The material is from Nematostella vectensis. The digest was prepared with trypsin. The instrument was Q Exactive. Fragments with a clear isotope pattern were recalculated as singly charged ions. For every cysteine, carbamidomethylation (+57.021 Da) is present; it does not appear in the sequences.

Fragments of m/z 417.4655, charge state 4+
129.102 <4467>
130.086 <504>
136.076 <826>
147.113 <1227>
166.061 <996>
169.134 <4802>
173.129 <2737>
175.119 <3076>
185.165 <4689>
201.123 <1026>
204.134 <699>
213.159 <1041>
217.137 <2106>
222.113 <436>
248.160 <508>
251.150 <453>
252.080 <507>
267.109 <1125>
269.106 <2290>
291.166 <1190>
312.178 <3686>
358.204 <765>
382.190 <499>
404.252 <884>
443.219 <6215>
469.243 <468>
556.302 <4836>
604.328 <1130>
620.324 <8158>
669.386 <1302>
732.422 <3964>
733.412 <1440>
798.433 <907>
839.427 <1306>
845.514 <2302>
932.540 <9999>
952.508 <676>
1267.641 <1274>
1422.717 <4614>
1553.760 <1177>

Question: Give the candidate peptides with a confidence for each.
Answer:
  LMHETKEELLMHR 0.99

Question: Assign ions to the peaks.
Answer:
y1+ 175.119
a2+ 217.137
y3++ 222.113
y2+ 312.178
b3+ 382.190
y3+ 443.219
y4+ 556.302
y5+ 669.386
y6+ 798.433
y10-H2O+ 1267.641
y11+ 1422.717
y12+ 1553.760